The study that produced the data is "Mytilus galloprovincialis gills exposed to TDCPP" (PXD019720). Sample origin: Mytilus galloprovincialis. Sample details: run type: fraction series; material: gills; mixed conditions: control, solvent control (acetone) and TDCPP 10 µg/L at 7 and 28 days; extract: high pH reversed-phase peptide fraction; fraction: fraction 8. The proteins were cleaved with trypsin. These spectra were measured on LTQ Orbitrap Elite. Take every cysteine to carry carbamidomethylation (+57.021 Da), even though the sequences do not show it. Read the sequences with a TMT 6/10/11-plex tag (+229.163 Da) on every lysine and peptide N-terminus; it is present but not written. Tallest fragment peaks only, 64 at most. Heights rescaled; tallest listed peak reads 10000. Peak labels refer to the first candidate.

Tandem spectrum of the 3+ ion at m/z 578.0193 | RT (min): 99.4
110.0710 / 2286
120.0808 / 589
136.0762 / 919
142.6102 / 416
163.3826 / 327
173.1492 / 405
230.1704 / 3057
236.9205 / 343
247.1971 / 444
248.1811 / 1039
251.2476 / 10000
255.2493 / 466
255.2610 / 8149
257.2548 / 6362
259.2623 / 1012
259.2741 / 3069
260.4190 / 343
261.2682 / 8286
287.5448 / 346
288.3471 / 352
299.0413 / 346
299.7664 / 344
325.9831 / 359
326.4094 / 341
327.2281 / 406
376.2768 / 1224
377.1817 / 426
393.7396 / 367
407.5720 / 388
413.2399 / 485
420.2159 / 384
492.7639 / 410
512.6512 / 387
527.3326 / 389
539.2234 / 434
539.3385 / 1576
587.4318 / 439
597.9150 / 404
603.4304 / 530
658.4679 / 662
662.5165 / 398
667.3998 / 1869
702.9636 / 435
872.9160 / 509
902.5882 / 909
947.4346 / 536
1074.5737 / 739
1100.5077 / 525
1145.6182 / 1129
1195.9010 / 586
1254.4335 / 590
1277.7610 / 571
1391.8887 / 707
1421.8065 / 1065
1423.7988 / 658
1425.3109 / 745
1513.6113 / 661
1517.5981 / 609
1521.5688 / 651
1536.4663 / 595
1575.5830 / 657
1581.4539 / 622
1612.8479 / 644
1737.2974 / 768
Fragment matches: 136.0762 is Imm-Y; 230.1704 is whole tag; 376.2768 is y1+; 539.3385 is y2+; 587.4318 is b1+; 658.4679 is b2+; 667.3998 is y3+; 902.5882 is b4+; 1074.5737 is y6+; 1145.6182 is y7+
Assignment: KALMYQYK
Match confidence: 90%
Molecular formula: C73[13C]12H137N14[15N]3O18S
Precursor mass error: -0.1 ppm
Bond coverage: 6 of 7
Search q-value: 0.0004
From protein: Uncharacterized protein (MGAL_10B045582, A0A8B6F658)
Protein positions: 58-65
Observed mass: 1731.036 Da
Residues the ladder does not order: L3-M4